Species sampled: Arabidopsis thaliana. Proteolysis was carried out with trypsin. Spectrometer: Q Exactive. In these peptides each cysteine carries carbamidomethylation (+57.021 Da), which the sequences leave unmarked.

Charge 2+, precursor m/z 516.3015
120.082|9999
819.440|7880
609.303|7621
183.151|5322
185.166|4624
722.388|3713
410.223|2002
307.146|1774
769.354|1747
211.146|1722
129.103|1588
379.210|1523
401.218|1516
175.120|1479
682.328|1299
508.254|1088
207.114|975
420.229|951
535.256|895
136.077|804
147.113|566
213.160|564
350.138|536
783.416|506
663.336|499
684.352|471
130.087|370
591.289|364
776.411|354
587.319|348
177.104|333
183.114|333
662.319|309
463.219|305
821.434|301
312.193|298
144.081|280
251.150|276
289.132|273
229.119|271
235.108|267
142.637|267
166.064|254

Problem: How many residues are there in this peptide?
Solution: 9 residues long.

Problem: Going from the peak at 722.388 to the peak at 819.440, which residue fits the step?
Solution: For a gap of 97.052, the match is proline (P), with residue mass 97.053.

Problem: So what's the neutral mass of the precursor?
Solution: Multiplying (m/z − 1.00728) by 2 gives a neutral mass of 1030.588 Da.

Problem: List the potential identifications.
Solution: VIPLTEGFR, 0.99

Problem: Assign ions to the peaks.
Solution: 175.120 is y1 +R, 379.210 is y3 +GF, 508.254 is y4 +E, 609.303 is y5 +T, 722.388 is y6 +L, 819.440 is y7 +P, 410.223 is y7 2+, 213.160 is b2 +VI, 591.289 is y5-H2O, 401.218 is y7-H2O 2+, 185.166 is a2, 183.151 is int. IP-CO, 211.146 is int. IP, 312.193 is int. PLT, 120.082 is imm(F)